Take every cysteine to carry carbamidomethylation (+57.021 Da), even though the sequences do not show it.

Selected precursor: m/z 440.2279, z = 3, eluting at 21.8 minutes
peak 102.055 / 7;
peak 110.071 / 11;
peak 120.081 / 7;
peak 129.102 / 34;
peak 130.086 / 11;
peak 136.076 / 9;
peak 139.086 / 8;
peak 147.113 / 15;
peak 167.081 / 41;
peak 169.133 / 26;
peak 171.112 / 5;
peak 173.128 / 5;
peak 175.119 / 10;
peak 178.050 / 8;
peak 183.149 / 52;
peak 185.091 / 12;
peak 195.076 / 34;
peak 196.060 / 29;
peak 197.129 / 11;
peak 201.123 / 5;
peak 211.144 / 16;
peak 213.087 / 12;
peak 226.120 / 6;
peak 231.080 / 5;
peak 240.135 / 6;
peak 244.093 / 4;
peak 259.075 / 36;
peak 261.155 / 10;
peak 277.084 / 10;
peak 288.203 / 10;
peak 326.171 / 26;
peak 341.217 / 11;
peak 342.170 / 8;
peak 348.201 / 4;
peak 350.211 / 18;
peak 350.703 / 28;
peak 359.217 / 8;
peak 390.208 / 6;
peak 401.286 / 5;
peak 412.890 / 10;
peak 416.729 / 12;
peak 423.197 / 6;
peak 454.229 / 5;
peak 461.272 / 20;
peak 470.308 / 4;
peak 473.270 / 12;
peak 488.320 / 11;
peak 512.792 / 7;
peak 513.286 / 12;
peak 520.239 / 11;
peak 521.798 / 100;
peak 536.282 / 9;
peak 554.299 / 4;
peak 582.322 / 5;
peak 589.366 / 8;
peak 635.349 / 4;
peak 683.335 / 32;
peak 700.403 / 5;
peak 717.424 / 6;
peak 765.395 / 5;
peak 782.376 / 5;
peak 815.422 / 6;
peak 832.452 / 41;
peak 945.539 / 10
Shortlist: {"EM[Oxidation]PIDQKSLNK": "secure, 99%"}
PTMs: oxidation on M2
Elemental formula: C55H95N15O20S
Calculated mass: 1317.6599 Da
Explained intensity: 60%
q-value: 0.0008
Neutral mass: 1317.662 Da
Residues whose order the peaks leave open: E1-M2, S8-L9
Fragment assignments:
a1 102.055
y1-H2O 129.102
y1-NH3 130.086
y1 147.113
int. SL-CO 173.128
int. PI-CO 183.149
int. SL 201.123
int. PI 211.144
b2-CH4SO 213.087
int. DQ 244.093
b2-H2O 259.075
y2 261.155
b2 277.084
int. PID 326.171
y9 3+ 348.201
y6-H2O 2+ 350.211
y6-NH3 2+ 350.703
y6 2+ 359.217
y7 2+ 416.729
int. PIDQ 454.229
y4 461.272
y8 2+ 473.270
y9-H2O 2+ 512.792
y9-NH3 2+ 513.286
y9 2+ 521.798
int. PIDQK 582.322
y5 589.366
y6-NH3 700.403
y6 717.424
y7-NH3 815.422
y7 832.452
y8 945.539

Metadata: Instrument used: Orbitrap Fusion ETD. Fragmentation used: HCD. Material: synthetic peptides.